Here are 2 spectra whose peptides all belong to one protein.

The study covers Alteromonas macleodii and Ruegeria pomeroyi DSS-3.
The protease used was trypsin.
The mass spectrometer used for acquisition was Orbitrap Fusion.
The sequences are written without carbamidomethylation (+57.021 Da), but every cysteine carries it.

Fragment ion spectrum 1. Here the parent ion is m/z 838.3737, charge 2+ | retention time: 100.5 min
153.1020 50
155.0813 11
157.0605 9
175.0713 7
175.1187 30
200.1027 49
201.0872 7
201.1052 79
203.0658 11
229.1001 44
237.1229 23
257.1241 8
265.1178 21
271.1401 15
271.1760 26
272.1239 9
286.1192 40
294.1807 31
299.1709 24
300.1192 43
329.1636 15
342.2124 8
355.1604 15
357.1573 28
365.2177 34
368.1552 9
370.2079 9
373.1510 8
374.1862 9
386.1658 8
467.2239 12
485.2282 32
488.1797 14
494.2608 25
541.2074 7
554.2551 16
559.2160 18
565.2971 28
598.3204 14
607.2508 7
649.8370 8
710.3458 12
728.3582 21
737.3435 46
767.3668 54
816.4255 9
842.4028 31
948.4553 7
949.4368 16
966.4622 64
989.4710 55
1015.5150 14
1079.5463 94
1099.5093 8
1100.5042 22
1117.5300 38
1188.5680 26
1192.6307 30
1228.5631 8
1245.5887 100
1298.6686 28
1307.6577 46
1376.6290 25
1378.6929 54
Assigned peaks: y2 +FK 294.18; y3 +A 365.22; y4 +E 494.26; y5 +A 565.30; y6 +Y 728.36; y7 +N 842.40; y8 +F 989.47; y9 +Q 1117.53; y10 +A 1188.57; y11 +G 1245.59; y12 +M 1376.63; y13++ +P 737.34; b2 +SD 203.07; b3 +P 300.12; b5 +MG 488.18; b6 +A 559.22; y6-H2O 710.35; y9-H2O 1099.51; y9-NH3 1100.50; y11-NH3 1228.56; b6-H2O 541.21; a2 175.07; a3 272.12; internal-GAQ 257.12; internal-PMG 286.12; internal-PMGA 357.16
First choice: SDPMGAQFNYAEAFK, probability 0.99
Probable co-eluting peptide: AGAVADILQAGGVTYDR [z=2] - y1 175.12; b3 200.10; b4 299.17; b5 370.21; y4 554.26; b7 598.32; y7 767.37; y9 966.46; y10 1079.55; y11 1192.63; y12 1307.66; y13 1378.69

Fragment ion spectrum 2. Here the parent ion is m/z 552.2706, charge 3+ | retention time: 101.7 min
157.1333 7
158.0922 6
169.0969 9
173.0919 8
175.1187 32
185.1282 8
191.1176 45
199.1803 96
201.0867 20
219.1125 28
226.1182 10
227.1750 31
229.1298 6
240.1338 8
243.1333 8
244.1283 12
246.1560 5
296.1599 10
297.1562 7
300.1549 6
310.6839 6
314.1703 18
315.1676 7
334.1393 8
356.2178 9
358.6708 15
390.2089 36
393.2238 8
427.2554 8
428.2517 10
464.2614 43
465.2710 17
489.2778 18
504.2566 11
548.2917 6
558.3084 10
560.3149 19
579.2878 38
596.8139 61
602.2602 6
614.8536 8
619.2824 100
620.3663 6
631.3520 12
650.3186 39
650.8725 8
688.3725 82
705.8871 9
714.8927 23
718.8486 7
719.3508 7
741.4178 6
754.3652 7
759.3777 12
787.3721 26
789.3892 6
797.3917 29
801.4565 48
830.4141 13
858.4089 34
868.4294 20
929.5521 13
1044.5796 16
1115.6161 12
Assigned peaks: y1 +R 175.12; y2 +A 246.16; y3 +F 393.22; y4 +A 464.26; y5 +D 579.29; y6 +A 650.32; y7 +F 797.39; y8 +A 868.43; b4 504.26; b5 +D 619.28; b6++ +P 358.67; b7 +A 787.37; b8 +A 858.41; y1-NH3 158.09; y2-NH3 229.13; b5-NH3 602.26; a7 759.38; a8 830.41; internal-PAA 240.13; internal-FAD 334.14
First choice: RFAEDPAAFADAFAR, probability 0.99
Probable co-eluting peptide: LIEALADKLGAAVGASR [z=3] - b2 227.18; b3 356.22; y4 390.21; b4 427.26; y5 489.28; y6 560.31; y7 631.35; y8 688.37; y9 801.46; y10 929.55; y11 1044.58; y12 1115.62

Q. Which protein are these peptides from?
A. Catalase-peroxidase (katG, Q5LLG6, Ruegeria pomeroyi).

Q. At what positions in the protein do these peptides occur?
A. SDPMGAQFNYAEAFK (46-60), RFAEDPAAFADAFAR (394-408).

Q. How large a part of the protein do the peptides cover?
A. 4% of the protein: 30 of 731 residues.